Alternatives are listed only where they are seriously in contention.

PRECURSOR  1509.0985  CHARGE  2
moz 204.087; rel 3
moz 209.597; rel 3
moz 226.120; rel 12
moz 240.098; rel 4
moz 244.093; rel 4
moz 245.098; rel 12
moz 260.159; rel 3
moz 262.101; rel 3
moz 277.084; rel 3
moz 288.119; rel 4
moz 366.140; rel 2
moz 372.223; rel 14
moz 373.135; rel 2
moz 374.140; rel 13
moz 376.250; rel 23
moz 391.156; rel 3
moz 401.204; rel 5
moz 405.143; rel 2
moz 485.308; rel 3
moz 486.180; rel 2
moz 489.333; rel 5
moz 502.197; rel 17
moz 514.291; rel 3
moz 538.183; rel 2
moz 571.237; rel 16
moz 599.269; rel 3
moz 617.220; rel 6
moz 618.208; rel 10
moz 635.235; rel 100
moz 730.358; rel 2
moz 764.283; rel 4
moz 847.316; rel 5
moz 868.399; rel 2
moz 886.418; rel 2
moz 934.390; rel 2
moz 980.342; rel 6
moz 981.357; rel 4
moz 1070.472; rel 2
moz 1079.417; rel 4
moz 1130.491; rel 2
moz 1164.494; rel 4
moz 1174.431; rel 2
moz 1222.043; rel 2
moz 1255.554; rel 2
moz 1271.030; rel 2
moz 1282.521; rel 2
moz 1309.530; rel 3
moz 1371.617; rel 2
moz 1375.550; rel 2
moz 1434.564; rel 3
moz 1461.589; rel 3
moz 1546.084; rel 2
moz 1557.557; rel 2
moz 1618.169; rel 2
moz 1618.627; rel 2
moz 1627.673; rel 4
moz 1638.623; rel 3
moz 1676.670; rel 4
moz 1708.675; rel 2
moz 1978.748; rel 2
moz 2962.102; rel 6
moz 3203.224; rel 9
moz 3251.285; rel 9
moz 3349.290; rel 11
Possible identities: {"TGEILSESSMENDDEATEVTDEPM[Oxidation]EQD": 0.90}
PTMs: oxidation on M24
Mass error: +0.5 ppm
Bonds covered: 12 of 26
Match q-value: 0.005
Observed mass: 3016.182 Da
Order taken from the database: T1-E3, S6-E7, S8-E11, N12-A16, T17-E18, T20-D21, M24-E25, Q26-D27
Fragment assignments: 244.09 is y2-H2O+, 262.10 is y2+, 277.08 is M[Oxidation]E internal, 288.12 is b3+, 373.14 is y3-H2O+, 374.14 is EPM[Oxidation] internal, 401.20 is b4+, 405.14 is M[Oxidation]EQ internal, 502.20 is PM[Oxidation]EQ internal, 514.29 is b5+, 538.18 is y4+, 571.24 is y5-CH4SO+, 617.22 is y5-H2O+, 618.21 is y5-NH3+, 635.24 is y5+, 730.36 is b7+, 764.28 is y6+, 886.42 is b9-H2O+, 980.34 is y8+, 1079.42 is y9+, 1164.49 is b11+, 1309.53 is y11+, 1375.55 is b13-H2O+, 1708.68 is b16+

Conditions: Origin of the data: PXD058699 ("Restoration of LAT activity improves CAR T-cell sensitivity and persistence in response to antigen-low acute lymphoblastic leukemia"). Source organism: Homo sapiens. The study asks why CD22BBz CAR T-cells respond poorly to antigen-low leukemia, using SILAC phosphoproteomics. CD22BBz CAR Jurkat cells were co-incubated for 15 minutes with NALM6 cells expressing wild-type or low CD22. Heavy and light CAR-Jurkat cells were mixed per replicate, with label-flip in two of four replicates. Proteolytic enzyme: trypsin. MS/MS acquired on Q Exactive HF-X. Note that fragments of known charge are reported as if singly charged.